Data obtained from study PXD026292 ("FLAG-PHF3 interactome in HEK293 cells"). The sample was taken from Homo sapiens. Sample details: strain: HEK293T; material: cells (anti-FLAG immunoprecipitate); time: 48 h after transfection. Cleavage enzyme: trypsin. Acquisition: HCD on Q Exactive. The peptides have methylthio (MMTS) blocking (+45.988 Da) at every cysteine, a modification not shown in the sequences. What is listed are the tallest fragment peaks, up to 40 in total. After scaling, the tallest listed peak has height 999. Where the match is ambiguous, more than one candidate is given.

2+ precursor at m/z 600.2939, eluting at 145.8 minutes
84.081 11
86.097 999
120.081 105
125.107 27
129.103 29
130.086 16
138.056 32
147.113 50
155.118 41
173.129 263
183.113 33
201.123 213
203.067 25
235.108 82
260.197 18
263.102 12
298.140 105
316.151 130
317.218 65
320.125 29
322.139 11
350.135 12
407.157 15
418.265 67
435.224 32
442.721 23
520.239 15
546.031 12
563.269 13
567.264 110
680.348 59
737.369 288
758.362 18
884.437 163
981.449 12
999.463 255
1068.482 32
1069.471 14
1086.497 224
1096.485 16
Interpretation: LSDFGLCTGLK 99%
Modifications: only the fixed ones; Elemental formula: C52H86N12O16S2; Intensity explained: 94%; Backbone bonds with an ion: 10 of 10; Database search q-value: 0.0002
Peak annotations: 147.11 [y1], 260.20 [y2], 317.22 [y3], 418.27 [y4], 567.26 [y5], 680.35 [y6], 737.37 [y7], 884.44 [y8], 442.72 [y8(2+)], 999.46 [y9], 1086.50 [y10], 201.12 [b2], 316.15 [b3], 520.24 [b5], 129.10 [y1-H2O], 130.09 [y1-NH3], 981.45 [y9-H2O], 1068.48 [y10-H2O], 1069.47 [y10-NH3], 183.11 [b2-H2O], 298.14 [b3-H2O], 173.13 [a2], 203.07 [int. SD], 235.11 [int. DF-CO], 263.10 [int. DF], 320.13 [int. DFG], 350.14 [int. SDF], 407.16 [int. SDFG], 84.08 [K-NH3 immonium], 86.10 [L/I immonium], 120.08 [F immonium]